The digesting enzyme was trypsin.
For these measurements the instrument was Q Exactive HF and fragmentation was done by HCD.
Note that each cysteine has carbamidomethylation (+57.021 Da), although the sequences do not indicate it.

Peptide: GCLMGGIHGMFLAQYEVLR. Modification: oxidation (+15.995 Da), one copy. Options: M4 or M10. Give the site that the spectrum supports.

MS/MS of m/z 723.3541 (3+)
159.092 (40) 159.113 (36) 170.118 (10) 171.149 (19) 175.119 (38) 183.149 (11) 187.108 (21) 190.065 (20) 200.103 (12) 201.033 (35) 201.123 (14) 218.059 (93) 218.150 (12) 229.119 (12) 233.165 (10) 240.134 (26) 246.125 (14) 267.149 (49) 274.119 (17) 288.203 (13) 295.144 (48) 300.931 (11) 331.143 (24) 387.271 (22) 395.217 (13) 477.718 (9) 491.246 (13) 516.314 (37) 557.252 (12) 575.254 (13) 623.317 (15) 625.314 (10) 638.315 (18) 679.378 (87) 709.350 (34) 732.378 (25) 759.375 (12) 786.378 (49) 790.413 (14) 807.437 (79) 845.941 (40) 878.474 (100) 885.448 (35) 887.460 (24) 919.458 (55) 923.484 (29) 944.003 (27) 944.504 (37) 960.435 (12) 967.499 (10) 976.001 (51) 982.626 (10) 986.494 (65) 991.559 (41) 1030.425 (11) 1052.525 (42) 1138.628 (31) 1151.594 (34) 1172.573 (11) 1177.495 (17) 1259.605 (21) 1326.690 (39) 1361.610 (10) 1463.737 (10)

The site that agrees with y(12)++ at 732.378, y(15)++ at 845.941 and y(11) at 1326.690 is M4 and not M10. Site: M4. Peptide: GCLM(ox)GGIHGMFLAQYEVLR.

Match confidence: 0.99
Ions assigned: 175.119: y(1); 190.065: a(2); 200.103: internal AQ; 201.123: internal EV-CO; 218.059: b(2); 229.119: internal EV; 288.203: y(2); 331.143: b(3); 387.271: y(3); 395.217: y(6)-H2O++; 516.314: y(4); 679.378: y(5); 732.378: y(12)++; 790.413: y(6)-NH3; 807.437: y(6); 845.941: y(15)++; 878.474: y(7); 887.460: y(16)-CH4SO++; 919.458: y(16)++; 944.003: y(17)-CH4SO++; 944.504: y(17)-CH4SO++ iso1; 976.001: y(17)++; 991.559: y(8); 1030.425: b(10); 1138.628: y(9); 1177.495: b(11); 1326.690: y(11); 1361.610: b(13); 1463.737: y(12)